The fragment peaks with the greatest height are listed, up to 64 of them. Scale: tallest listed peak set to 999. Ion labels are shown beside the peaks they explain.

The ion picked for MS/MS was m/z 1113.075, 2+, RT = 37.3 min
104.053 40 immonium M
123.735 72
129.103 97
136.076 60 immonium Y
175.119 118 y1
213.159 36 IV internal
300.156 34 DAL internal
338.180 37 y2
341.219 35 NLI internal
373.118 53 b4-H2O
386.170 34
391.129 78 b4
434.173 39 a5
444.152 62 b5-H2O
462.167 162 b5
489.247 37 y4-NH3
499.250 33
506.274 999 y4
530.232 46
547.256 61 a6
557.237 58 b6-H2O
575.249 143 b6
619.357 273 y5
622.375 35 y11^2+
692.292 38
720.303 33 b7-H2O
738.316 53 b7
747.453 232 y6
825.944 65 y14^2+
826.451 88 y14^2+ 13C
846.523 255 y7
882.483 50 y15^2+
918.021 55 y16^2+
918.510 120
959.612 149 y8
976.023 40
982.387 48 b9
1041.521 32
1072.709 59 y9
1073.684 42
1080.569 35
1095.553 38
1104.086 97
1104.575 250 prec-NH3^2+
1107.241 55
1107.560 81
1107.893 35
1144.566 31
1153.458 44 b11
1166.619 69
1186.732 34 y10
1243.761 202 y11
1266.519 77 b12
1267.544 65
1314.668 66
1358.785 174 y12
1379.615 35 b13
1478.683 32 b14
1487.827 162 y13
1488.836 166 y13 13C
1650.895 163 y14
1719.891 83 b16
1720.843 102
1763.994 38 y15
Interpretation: SGMDALYEDGNLIVKIPAYR - 99%
Theoretical neutral mass: 2224.1198 Da
Share of listed intensity explained: 80%
Cleavages seen: 15 of 19
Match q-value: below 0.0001
Order not shown by the fragments: S1-D4, P17-A18

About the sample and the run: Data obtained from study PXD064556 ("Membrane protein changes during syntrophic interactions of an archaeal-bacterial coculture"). Organisms in this study: Nitratidesulfovibrio vulgaris str. Hildenborough and Methanococcus maripaludis S2. The sample: treatment: monoculture; material: whole cells; medium: CCMA medium, anaerobic, 37 °C; time: stationary phase. Digestion: trypsin. For these measurements the instrument was Orbitrap Exploris 480 and fragmentation was done by HCD.